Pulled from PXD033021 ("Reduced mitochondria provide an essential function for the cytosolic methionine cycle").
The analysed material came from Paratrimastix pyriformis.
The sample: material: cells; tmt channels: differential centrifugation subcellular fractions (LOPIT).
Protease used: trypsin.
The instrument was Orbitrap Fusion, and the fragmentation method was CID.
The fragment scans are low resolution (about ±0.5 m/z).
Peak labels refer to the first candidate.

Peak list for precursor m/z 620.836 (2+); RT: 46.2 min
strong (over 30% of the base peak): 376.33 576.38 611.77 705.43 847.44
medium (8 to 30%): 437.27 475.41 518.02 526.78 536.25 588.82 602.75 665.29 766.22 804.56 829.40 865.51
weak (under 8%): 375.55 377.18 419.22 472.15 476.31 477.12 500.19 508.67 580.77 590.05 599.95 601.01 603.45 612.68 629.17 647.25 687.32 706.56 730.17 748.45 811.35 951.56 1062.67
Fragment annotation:
- 376.33: y1
- 475.41: y2
- 576.38: y3
- 705.43: y4
- 804.56: y5
- 951.56: y6
- 526.78: y7 2+
- 437.27: b4
- 536.25: b5
- 665.29: b6
- 766.22: b7
- 865.51: b8
- 518.02: y7-H2O 2+
- 419.22: b4-H2O
- 647.25: b6-H2O
- 748.45: b7-H2O
- 847.44: b8-H2O
- 611.77: prec-H2O 2+
- 377.18: y1 iso1
- 706.56: y4 iso1
Leading candidate: TSTM(+15.99)VETVK(+229.16)
Assignment confidence: 99%
Molecular formula: C49[13C]4H94N11[15N]O19S
Calculated monoisotopic mass: 1239.6583 Da
Bonds covered: 7 of 8
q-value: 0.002
Precursor neutral mass: 1239.657 Da
Order not fixed by the main ion series: T1-S2